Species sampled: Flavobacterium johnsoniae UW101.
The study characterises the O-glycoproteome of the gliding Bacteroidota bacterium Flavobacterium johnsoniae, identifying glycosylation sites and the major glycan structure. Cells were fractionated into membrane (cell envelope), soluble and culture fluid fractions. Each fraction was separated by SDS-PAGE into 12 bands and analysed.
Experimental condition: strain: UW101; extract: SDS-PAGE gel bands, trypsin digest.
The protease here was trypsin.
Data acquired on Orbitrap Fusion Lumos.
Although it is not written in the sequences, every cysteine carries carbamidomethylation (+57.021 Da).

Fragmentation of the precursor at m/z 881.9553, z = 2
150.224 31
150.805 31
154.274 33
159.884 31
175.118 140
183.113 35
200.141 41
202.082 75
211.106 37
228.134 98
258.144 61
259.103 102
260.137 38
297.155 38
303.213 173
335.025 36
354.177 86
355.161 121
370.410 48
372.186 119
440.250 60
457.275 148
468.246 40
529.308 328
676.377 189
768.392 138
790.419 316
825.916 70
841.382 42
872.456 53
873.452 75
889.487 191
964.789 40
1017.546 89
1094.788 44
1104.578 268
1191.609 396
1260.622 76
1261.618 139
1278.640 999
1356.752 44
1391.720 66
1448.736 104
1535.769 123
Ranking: {"LNSGISSSQVNFPEKR": "99%"}
Modified residues: none
Formula: C75H123N23O26
Mass error: -2.8 ppm
Cleavages seen: 13 of 15
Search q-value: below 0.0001
Precursor neutral mass: 1761.896 Da
Order taken from the database: L1-N2, P13-E14
Identified fragments:
150.224 31 unknown
150.805 31 unknown
154.274 33 unknown
159.884 31 unknown
175.118 140 y1+
183.113 35 unknown
200.141 41 a2+
202.082 75 internal NS
211.106 37 b2-NH3+
228.134 98 b2+
258.144 61 internal EK
259.103 102 internal NSG
260.137 38 unknown
297.155 38 b3-H2O+
303.213 173 y2+
335.025 36 unknown
354.177 86 b4-H2O+
355.161 121 b4-NH3+
370.410 48 unknown
372.186 119 b4+
440.250 60 unknown
457.275 148 unknown
468.246 40 b5-NH3+
529.308 328 y4+
676.377 189 y5+
768.392 138 y14++
790.419 316 y6+
825.916 70 unknown
841.382 42 unknown
872.456 53 y7-NH3+
873.452 75 unknown
889.487 191 y7+
964.789 40 unknown
1017.546 89 y8+
1094.788 44 unknown
1104.578 268 y9+
1191.609 396 y10+
1260.622 76 y11-H2O+
1261.618 139 y11-NH3+
1278.640 999 y11+
1356.752 44 unknown
1391.720 66 y12+
1448.736 104 y13+
1535.769 123 y14+